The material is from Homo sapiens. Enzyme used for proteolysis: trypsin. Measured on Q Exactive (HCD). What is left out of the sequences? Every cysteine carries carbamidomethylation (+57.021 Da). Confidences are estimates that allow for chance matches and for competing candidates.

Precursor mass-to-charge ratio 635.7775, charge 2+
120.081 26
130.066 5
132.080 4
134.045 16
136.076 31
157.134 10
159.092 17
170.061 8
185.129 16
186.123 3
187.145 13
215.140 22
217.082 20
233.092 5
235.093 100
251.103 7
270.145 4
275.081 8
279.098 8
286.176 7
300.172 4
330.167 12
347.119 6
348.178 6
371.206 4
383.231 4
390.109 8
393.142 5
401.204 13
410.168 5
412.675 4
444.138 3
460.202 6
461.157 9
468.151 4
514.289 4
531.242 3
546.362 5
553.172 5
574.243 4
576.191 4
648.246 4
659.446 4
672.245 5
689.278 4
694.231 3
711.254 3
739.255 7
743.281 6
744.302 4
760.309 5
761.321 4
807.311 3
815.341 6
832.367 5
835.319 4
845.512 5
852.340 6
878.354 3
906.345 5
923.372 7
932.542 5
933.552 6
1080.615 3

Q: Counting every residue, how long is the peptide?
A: It has 10 residues.

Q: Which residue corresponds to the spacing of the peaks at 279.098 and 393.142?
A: Observed 114.044, residue mass 114.043, matched to asparagine (N).

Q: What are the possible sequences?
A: YDNCWLALTD (very strong)

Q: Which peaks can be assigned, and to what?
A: y2 = 235.093; Imm-Y = 136.076; int LT = 215.140; y2-H2O = 217.082; Imm-W = 159.092; int LA = 185.129; y1 = 134.045; y4-H2O = 401.204; int LT-CO = 187.145; y3-H2O = 330.167; int LA-CO = 157.134; int DNC = 390.109; b2 = 279.098; int NC = 275.081; int ALT = 286.176; b5 = 739.255; b7 = 923.372; a2 = 251.103; int CW = 347.119; int CWL = 460.202; b6 = 852.340; y3 = 348.178; b7-NH3 = 906.345; b4 = 553.172; b3 = 393.142; int WLA = 371.206; y5-H2O = 514.289; int DNCW = 576.191; int NCWL = 574.243; b6-NH3 = 835.319; int WL = 300.172; int CWLA = 531.242; a5 = 711.254

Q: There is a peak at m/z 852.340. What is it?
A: The peak at m/z 852.340 is b6: the first 6 residues (YDNCWL), charge 1+.

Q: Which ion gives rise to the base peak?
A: m/z 235.093 is y2: the last 2 residues (TD), charge 1+.